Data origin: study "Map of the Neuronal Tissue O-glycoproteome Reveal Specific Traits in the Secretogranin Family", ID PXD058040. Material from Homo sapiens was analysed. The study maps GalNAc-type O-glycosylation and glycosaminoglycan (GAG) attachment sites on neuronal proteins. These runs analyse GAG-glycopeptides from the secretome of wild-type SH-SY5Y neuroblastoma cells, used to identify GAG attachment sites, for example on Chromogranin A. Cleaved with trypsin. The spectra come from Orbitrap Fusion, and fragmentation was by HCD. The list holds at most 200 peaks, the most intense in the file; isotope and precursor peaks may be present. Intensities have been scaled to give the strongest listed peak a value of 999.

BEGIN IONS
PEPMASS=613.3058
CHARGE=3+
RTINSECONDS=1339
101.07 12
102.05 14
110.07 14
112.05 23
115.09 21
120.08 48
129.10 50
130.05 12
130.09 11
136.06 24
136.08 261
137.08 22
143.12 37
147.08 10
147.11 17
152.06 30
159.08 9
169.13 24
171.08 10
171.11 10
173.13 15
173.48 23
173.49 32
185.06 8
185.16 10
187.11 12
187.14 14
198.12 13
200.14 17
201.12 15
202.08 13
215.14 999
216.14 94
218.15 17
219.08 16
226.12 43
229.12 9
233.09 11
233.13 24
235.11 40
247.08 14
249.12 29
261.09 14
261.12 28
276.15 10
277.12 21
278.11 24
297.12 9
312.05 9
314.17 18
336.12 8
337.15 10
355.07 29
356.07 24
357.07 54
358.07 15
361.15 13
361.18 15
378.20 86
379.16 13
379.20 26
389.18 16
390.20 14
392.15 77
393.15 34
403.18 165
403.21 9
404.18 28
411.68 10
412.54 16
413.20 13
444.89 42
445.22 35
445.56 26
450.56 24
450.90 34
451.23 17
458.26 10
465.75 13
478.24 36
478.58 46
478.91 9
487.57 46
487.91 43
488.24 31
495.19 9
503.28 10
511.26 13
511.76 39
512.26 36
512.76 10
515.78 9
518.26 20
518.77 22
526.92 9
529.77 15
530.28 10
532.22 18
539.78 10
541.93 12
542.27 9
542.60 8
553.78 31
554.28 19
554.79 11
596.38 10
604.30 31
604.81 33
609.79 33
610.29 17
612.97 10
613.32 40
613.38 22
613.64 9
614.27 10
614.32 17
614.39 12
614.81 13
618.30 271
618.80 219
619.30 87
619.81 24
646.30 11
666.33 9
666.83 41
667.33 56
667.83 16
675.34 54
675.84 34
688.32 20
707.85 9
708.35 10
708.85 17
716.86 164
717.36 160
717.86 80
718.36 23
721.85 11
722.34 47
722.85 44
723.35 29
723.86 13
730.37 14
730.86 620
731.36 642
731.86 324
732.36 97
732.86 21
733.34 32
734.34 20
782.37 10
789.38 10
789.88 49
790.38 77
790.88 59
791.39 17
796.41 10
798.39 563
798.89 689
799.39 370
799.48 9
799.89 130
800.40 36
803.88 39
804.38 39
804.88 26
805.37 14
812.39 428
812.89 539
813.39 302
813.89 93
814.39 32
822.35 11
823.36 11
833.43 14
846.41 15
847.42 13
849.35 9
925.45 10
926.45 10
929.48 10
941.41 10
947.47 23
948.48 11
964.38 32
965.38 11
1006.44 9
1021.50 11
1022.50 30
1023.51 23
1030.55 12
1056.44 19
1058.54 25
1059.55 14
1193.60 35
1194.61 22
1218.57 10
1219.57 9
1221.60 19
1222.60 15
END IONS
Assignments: y2 215.14, b12++ iso1 731.36, b12++ 730.86, b13++ iso1 812.89, b13++ 812.39, b12++ iso2 731.86, b13++ iso2 813.39, b10++ 618.30, immonium Y 136.08, b10++ iso1 618.80, b3 403.18, b12++ iso3 732.36, y2 iso1 216.14, b13++ iso3 813.89, b10++ iso2 619.30, y3 378.20, b11++ iso1 667.33, b12-NH3++ 722.34, b12-NH3++ iso1 722.85, int(PQ) 226.12, b11++ 666.83, b13-NH3++ 803.88, b13-NH3++ iso1 804.38, b10-NH3++ 609.79, b9++ 553.78, b12-NH3++ iso2 723.35, int(YP) 261.12, b3 iso1 404.18, y3 iso1 379.20, b13-NH3++ iso2 804.88, int(YP-CO) 233.13, b10++ iso3 619.81, b2-NH3++ 136.06, immonium Y iso1 137.08, b8++ iso1 518.77, b8++ 518.26, b5 688.32, b9++ iso1 554.28, b4 532.22, b10-NH3++ iso1 610.29, int(IHAE) 451.23, int(PQY) 389.18, b11++ iso2 667.83, int(MD-CO) 219.08, immonium H 110.07, int(MD) 247.08, immonium E 102.05, int(PQ-CO) 198.12, b12-NH3++ iso3 723.86, immonium Q 101.07, b12-H2O++ 721.85, b9++ iso2 554.79, b10-NH3 1218.57, b10-NH3 iso1 1219.57
Assignment: RMDERPIHAEPQYPV
Reliability: very strong, 99%
Close rivals: none in contention
Mods: none | Calculated monoisotopic mass: 1836.8941 Da | Error: +0.8 ppm | Intensity explained: 55% | Bonds covered: 9 of 14 | Taxon: Homo sapiens | Cleavage: one end was not made by the enzyme